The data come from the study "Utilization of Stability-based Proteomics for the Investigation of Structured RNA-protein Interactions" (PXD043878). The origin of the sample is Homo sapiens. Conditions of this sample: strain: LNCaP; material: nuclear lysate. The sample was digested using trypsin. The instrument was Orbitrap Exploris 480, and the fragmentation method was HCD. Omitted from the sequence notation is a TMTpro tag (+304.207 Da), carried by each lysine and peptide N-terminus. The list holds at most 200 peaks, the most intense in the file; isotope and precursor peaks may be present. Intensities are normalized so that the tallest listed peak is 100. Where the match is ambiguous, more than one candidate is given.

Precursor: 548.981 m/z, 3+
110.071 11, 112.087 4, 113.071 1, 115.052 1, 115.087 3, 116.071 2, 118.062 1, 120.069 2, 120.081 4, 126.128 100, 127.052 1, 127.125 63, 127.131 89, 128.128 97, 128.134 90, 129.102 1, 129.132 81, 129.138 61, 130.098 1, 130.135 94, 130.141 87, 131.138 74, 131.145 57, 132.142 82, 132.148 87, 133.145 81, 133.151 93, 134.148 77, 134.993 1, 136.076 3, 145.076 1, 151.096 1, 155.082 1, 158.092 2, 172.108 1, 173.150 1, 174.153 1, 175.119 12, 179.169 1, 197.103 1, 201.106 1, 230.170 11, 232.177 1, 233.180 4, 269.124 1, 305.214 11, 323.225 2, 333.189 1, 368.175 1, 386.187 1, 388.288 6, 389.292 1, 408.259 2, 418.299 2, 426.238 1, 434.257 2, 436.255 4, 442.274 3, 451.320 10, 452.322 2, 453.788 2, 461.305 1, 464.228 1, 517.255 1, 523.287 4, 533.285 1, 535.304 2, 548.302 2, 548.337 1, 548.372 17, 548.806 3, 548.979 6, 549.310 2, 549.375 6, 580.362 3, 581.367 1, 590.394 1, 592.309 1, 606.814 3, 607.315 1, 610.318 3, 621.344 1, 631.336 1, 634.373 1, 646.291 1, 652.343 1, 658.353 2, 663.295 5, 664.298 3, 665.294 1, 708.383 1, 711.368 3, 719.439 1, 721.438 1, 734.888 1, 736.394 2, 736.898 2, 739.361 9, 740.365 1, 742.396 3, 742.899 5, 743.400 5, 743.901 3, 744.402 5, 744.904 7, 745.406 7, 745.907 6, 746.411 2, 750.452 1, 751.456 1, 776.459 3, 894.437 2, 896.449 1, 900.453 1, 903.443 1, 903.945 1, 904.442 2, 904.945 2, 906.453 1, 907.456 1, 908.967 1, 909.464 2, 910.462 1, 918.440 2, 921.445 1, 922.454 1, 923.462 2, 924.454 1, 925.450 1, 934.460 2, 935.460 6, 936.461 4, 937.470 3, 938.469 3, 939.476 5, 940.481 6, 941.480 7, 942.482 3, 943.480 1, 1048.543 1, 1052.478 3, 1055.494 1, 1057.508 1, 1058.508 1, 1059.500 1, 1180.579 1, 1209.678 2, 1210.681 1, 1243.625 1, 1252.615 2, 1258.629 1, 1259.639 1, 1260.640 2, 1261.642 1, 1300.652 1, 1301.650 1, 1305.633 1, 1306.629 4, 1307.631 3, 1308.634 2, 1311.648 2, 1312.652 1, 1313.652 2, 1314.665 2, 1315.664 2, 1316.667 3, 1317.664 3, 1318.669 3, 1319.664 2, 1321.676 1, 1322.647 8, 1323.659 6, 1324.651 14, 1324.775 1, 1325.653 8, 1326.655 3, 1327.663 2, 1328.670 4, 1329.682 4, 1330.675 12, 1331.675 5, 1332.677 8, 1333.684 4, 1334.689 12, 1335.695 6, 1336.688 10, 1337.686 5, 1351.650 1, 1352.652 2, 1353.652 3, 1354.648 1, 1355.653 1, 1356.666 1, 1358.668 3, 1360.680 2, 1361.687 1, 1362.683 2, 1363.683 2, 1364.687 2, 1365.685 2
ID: MSSEIGREK
Estimated confidence: 0.90
Modified residues: only the fixed ones | Calculated monoisotopic mass: 1643.9162 Da | Bonds covered: 7 of 8 | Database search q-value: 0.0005 | Species: Homo sapiens | Observed mass: 1643.921 Da | Order not shown by the fragments: I5-G6
Identified fragments:
| m/z | ion |
|---|---|
| 451.320 | y(1) |
| 580.362 | y(2) |
| 453.788 | y(5)^2 |
| 1209.678 | y(8) |
| 436.255 | b(1) |
| 523.287 | b(2) |
| 610.318 | b(3) |
| 739.361 | b(4) |
| 909.464 | b(6) |
| 533.285 | b(7)^2 |
| 719.439 | y(3)-NH3 |
| 776.459 | y(4)-NH3 |
| 592.309 | b(3)-H2O |
| 1048.543 | b(7)-NH3 |
| 408.259 | a(1) |
| 711.368 | a(4) |
| 548.979 | precursor^3 |
| 112.087 | imm R-NH3 |
| 305.214 | intact tag |
| 126.128 | reporter ion |
| 127.125 | reporter ion |
| 127.131 | reporter ion |
| 128.128 | reporter ion |
| 128.134 | reporter ion |
| 129.132 | reporter ion |
| 129.138 | reporter ion |
| 130.135 | reporter ion |
| 130.141 | reporter ion |
| 131.138 | reporter ion |
| 131.145 | reporter ion |
| 132.142 | reporter ion |
| 132.148 | reporter ion |
| 133.145 | reporter ion |
| 133.151 | reporter ion |
| 134.148 | reporter ion |
| 452.322 | y(1)+i |
| 549.310 | precursor^3+i |
| 581.367 | y(2)+i |
| 740.365 | b(4)+i |
| 910.462 | b(6)+i |
| 1210.681 | y(8)+i |